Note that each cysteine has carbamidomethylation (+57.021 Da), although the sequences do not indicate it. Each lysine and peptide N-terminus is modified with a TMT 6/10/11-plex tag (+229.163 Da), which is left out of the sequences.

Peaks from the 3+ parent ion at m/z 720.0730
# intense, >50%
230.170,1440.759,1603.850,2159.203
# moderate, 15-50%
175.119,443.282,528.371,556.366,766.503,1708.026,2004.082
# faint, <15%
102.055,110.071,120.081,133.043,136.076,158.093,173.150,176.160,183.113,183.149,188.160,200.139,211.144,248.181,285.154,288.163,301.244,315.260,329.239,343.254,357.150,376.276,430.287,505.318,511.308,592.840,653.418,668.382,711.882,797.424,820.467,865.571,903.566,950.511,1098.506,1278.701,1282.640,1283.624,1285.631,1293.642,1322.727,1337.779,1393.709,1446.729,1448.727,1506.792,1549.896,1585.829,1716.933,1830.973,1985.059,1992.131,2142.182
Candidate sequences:
* VNIPLVTNEECQKR [99%]
Chemical formula: C87[13C]8H162N24[15N]2O28S; Explained intensity: 32%; Cleavages seen: 8 of 13; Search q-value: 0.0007; Protein: Plasma kallikrein (KLKB1, P03952); Observed mass: 2157.197 Da; Residues whose order the peaks leave open: T7-E10, C11-K13
Peak identities: 102.055: E immonium, 133.043: C(cam) immonium, 158.093: y1-NH3, 175.119: y1, 230.170: intact tag, 301.244: a1, 329.239: b1, 443.282: b2, 528.371: a3, 556.366: b3, 653.418: b4, 766.503: b5, 820.467: y4, 865.571: b6, 1293.642: y8, 1585.829: y11-NH3

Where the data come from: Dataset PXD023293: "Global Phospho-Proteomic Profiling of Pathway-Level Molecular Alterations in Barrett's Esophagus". Sample organism: Homo sapiens. For digestion, trypsin was used. Mass spectrometer used: Q Exactive HF-X. Fragment m/z values are singly charged equivalents where a charge could be assigned, and as recorded otherwise.